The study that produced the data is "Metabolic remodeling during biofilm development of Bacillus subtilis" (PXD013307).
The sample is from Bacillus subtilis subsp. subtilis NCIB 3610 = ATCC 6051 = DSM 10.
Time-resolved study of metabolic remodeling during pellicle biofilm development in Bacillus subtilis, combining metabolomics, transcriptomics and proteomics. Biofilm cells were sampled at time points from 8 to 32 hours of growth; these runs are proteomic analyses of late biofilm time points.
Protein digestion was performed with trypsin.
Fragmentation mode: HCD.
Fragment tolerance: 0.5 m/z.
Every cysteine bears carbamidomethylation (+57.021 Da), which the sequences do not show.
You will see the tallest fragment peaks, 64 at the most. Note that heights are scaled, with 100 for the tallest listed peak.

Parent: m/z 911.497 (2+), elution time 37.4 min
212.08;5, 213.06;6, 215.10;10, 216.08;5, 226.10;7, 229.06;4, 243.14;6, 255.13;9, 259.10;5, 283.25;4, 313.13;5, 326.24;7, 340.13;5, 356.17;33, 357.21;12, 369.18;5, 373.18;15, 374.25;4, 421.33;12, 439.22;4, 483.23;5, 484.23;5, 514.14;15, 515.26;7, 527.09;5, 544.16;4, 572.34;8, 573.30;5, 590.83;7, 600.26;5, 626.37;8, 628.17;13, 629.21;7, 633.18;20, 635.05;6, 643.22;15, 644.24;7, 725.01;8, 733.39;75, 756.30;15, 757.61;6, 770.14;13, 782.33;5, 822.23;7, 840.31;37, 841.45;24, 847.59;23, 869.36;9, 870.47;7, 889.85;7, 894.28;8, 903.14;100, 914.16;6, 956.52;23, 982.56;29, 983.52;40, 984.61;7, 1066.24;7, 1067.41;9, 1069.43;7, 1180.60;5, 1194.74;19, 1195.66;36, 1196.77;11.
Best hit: EIDRNPDLLIAAQPTR
Conf.: 99%
Modifications: none | Monoisotopic mass: 1820.9745 Da | Intensity explained: 44% | Bond coverage: 10 of 15 | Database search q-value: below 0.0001 | Organism: Bacillus subtilis | Neutral mass: 1820.979 Da | Residues whose order the peaks leave open: E1-I2, P6-D7, A12-Q13, P14-R16
Annotated peaks:
733.39	y13^2
840.31	b7
356.17	y3-NH3
982.56	y9
841.45	b7 13C
1194.74	y11
514.14	b4
643.22	y6
373.18	y3
756.30	y7
628.17	b5
357.21	y3-NH3 13C
215.10	a2
869.36	y8
572.34	y5
822.23	b7-H2O
644.24	y6 13C
243.14	b2
259.10	y2-NH3
600.26	a5
484.23	y4-NH3
340.13	b3-H2O
374.25	y3 13C